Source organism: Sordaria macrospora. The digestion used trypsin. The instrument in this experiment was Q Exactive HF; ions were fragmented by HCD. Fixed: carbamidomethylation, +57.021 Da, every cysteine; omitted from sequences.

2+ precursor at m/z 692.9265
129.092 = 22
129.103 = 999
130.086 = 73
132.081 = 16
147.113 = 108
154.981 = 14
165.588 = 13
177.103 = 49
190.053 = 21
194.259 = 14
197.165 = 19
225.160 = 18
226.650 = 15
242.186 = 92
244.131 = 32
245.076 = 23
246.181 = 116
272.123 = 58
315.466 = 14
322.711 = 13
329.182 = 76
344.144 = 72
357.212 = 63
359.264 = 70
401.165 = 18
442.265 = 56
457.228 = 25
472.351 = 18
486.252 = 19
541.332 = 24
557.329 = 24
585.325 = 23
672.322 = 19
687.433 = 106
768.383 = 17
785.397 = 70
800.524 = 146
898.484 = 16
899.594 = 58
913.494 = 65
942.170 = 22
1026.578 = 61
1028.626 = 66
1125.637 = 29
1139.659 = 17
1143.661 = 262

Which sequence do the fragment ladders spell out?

The precursor appears at m/z 692.9265 with charge 2+; its neutral mass is 1383.838 Da.

y-ion series, C-terminus onward, starting at 19.018 (water plus a proton):
y1 147.113: +128.095 = K
y2 246.181: +99.068 = V
y3 359.264: +113.083 = L/I
y4 472.351: +113.087 = L/I
y6 687.433: +215.082 = possibly N + T, or Q + S (order not shown)
y7 800.524: +113.091 = L/I
y8 899.594: +99.070 = V
y9 1028.626: +129.032 = E
y10 1143.661: +115.035 = D
Intact peptide (MH+) less the final y ion: 241.18 = possibly K + L/I (order not shown)

Start at 1.007 (a proton) and follow the b series from the N-terminus:
b2 242.186: +241.179 = possibly K + L/I (order not shown)
b3 357.212: +115.026 = D
b4 486.252: +129.040 = E
b5 585.325: +99.073 = V
b? 913.494: +328.169 = a gap, not read here
b? 1026.578: +113.084 = L/I
b? 1139.659: +113.081 = L/I
Taking water and the last b ion from MH+ leaves 227.18 = possibly K + V (order not shown)

Combined: (241.179 Da)DEVL(215.082 Da)LLVK. These steps give only the mass of each gap. Any L could be I.

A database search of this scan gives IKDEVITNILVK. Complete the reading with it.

- IK: calculated 241.179, observed 241.179
- TN: calculated 215.091, observed 215.082
Total: 1383.834 Da calculated, 1383.838 Da from the precursor.

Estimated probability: 0.99
Fragment annotation: {"129.103": "y1-H2O", "1143.661": "y10", "800.524": "y7", "246.181": "y2", "147.113": "y1", "687.433": "y6", "242.186": "b2", "329.182": "ITN internal", "130.086": "y1-NH3", "344.144": "DEV internal", "359.264": "y3", "1028.626": "y9", "913.494": "b8", "357.212": "b3", "1026.578": "b9", "899.594": "y8", "442.265": "ITNI internal", "244.131": "KD internal", "1125.637": "y10-H2O", "457.228": "DEVI internal", "557.329": "a5", "585.325": "b5", "245.076": "DE internal", "486.252": "b4", "472.351": "y4", "225.160": "b2-NH3", "1139.659": "b10"}